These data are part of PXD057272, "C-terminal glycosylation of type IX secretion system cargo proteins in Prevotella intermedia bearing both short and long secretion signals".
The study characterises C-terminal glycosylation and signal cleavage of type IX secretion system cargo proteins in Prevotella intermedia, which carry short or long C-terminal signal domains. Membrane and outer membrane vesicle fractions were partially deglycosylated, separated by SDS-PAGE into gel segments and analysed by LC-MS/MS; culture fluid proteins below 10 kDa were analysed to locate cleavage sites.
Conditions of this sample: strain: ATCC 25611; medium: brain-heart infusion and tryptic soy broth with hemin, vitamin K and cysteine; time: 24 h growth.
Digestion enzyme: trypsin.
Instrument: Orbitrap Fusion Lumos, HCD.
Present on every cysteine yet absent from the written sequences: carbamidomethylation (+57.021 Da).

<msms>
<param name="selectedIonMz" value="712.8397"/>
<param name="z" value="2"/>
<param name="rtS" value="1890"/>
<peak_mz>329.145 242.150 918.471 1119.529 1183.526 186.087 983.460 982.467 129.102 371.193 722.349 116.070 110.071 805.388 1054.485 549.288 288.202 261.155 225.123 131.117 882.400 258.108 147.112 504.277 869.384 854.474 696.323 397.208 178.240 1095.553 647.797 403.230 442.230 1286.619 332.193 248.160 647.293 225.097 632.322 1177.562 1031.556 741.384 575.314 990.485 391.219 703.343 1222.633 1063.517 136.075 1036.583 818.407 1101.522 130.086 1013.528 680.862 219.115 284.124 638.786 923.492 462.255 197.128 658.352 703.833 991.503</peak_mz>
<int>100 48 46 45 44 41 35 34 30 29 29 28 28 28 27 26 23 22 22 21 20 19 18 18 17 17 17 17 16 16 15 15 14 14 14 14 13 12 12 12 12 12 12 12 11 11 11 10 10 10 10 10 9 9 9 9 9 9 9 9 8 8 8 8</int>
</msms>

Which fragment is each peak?
y1: 147.112
y2: 248.160
y6: 696.323
y7: 882.400
y9: 1054.485
y10: 1183.526
b2: 242.150
b3: 371.193
b4: 442.230
y1-H2O: 129.102
y1-NH3: 130.086
y11-H2O(2+): 647.293
b2-NH3: 225.123
parent-H2O(2+): 703.833
QEA internal: 329.145
y11-H2O(2+)+i: 647.797

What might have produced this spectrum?
IQEATWMSTETK (99%)

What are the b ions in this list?
b2, b3 and b4.